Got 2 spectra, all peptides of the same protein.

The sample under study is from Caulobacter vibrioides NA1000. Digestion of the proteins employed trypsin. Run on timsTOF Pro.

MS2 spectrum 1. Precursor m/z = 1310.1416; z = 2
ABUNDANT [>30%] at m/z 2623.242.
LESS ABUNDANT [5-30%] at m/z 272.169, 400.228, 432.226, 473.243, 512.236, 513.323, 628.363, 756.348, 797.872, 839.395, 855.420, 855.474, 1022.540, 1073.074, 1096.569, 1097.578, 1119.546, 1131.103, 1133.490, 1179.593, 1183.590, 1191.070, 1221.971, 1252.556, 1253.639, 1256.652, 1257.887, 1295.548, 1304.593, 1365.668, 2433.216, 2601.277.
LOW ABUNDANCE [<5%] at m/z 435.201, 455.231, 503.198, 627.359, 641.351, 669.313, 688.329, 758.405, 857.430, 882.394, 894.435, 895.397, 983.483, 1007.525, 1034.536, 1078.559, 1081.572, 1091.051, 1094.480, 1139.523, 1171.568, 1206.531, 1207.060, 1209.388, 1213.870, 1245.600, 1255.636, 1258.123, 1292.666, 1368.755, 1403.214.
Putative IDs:
#1 DAPVGTNTVGAISAIN[Deamidated]DTYMNLQPR (90%)
Annotated peaks:
272.169 → y2
400.228 → y3
513.323 → y4
627.359 → y5
756.348 → b8
758.405 → y6
855.420 → b9
894.435 → b10-H2O
983.483 → b11
1078.559 → b12-H2O
1096.569 → b12
1097.578 → b12 iso1
1119.546 → y9-H2O
1183.590 → b13
1252.556 → y10
1365.668 → y11
2433.216 → y23

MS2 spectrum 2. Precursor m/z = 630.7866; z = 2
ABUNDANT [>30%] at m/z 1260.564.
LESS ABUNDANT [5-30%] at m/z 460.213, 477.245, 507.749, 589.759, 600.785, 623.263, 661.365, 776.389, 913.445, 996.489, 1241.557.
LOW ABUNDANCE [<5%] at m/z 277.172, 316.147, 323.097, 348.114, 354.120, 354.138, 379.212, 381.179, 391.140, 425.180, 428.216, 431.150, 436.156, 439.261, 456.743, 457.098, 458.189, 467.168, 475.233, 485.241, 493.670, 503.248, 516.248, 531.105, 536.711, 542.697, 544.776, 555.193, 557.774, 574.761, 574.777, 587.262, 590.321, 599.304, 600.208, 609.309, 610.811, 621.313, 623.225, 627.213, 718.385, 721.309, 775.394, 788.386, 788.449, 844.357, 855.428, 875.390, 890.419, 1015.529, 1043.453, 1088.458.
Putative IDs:
#1 DMTHN[Deamidated]AISNTR (99%)
Annotated peaks:
460.213 → y4-NH3
467.168 → b4-H2O
477.245 → y4
507.749 → y9^2
590.321 → y5
600.208 → b5
661.365 → y6
776.389 → y7
913.445 → y8
996.489 → y9-H2O
1260.564 → parent

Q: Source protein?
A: TonB-dependent outer membrane receptor (CCNA_01034, A0A0H3C8G9).

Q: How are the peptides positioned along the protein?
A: DMTHNAISNTR (570-580), DAPVGTNTVGAISAINDTYMNLQPR (892-916).

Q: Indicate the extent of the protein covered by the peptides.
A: 3% (36 of 1094 residues).